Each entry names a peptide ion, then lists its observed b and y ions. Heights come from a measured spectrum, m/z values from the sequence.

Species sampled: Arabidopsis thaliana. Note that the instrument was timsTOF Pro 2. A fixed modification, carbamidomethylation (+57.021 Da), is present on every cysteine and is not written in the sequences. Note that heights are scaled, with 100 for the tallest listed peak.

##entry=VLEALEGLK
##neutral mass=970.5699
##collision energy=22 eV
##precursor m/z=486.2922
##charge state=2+
[759.425]=100.00(y7) [213.160]=87.50(b2) [630.382]=81.25(y6) [872.509]=65.62(y8)
[559.345]=60.16(y5)

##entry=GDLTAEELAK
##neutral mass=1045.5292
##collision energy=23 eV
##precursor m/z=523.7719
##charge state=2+
[460.277]=100.00(y4) [387.187]=98.54(b4) [660.356]=82.37(y6) [589.319]=63.96(y5)
[874.488]=54.39(y8) [761.404]=9.56(y7)

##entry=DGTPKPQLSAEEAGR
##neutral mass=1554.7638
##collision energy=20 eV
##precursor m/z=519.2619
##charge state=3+
[281.135]=100.00(y5^2) [593.315]=72.27(y11^2) [632.300]=63.04(y6) [641.841]=56.74(y12^2)
[432.220]=48.32(y4) [274.103]=42.43(b3) [995.516]=39.50(b10) [719.332]=29.83(y7)
[837.446]=23.95(b8) [724.362]=22.69(b7) [561.263]=18.48(y5)

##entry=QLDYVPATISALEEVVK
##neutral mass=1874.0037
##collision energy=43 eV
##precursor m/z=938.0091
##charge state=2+
[1256.710]=100.00(y12) [474.292]=90.28(y4) [520.240]=61.82(b4) [987.572]=50.29(y9)
[1088.620]=47.27(y10) [603.335]=35.77(y5) [619.309]=32.74(b5) [357.177]=21.22(b3)
[1355.778]=19.40(y13) [1518.841]=6.06(y14)

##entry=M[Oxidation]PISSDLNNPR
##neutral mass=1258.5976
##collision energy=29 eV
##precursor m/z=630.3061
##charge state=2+
[728.369]=100.00(y6) [815.401]=100.00(y7) [613.342]=99.07(y5) [1015.517]=98.10(y9)
[902.433]=87.74(y8) [500.258]=61.33(y4)

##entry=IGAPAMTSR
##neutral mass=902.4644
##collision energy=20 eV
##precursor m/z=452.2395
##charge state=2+
[790.388]=100.00(y8) [565.276]=95.70(y5) [363.199]=69.24(y3) [662.329]=47.85(y6)
[733.366]=39.31(y7)

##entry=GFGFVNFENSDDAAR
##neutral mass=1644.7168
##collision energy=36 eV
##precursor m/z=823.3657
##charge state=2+
[262.119]=100.00(b3) [1138.476]=100.00(y10) [634.279]=99.17(y6) [769.367]=98.29(b7)
[877.365]=95.75(y8) [547.247]=85.60(y5) [622.298]=57.62(b6) [1237.544]=51.71(y11)
[1024.433]=49.15(y9) [898.409]=46.61(b8) [409.187]=44.92(b4) [748.322]=32.20(y7)
[1214.511]=15.26(b11)

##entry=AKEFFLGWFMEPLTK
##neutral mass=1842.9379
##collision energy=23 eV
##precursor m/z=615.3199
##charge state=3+
[1108.550]=100.00(y9) [458.297]=92.77(y4) [718.380]=85.60(y6) [865.449]=79.30(y7)
[526.268]=69.38(y8^2) [793.424]=41.43(b7) [587.340]=26.12(y5) [329.182]=8.11(b3)